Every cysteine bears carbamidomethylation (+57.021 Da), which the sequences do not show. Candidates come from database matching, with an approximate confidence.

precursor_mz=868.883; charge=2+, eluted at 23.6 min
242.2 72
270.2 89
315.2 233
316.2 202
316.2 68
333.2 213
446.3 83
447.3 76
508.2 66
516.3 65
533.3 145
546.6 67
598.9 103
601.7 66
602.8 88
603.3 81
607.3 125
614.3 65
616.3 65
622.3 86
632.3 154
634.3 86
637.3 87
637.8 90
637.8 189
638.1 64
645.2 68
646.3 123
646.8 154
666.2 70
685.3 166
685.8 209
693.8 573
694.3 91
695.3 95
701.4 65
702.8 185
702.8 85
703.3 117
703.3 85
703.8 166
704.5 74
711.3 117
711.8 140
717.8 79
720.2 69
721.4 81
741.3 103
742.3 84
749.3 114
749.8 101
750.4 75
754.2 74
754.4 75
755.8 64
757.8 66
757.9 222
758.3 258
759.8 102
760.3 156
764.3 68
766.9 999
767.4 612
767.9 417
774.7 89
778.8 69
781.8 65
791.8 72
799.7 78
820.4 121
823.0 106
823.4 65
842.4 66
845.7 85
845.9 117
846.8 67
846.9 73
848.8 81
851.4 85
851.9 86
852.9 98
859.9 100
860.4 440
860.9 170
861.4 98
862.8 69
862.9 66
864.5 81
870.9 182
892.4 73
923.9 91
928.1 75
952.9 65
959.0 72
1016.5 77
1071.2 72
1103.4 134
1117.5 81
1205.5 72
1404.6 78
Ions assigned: 333.2 = y2 +QW, 446.3 = y3 +L, 533.3 = y4 +S, 634.3 = y5 +T, 632.3 = b5, 760.3 = b6 +Q, 1103.4 = b9 +NDN, 646.3 = b11^2+ +TS, 1404.6 = b12 +L, 702.8 = b12^2+, 766.9 = b13^2+ +Q, 315.2 = y2-18, 516.3 = y4-17, 616.3 = y5-18, 614.3 = b5-18, 693.8 = b12-18^2+, 860.4 = p-18^2+
Top hit: TCRVDQNDNTSLQW 0.99
Modified residues: only the fixed ones
Formula: C70H109N23O27S
Matched intensity: 29%
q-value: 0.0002
Species: Homo sapiens
Residues the ladder does not order: T1-D5, N7-N9

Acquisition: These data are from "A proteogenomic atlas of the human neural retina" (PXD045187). The sample was sourced from Homo sapiens. Sample details: material: neural retina; clinical group: healthy (no visual impairment). Protease used: chymotrypsin. Measurements were performed with timsTOF Pro 2 as the instrument. MS2 resolution: low (0.5 m/z tolerance).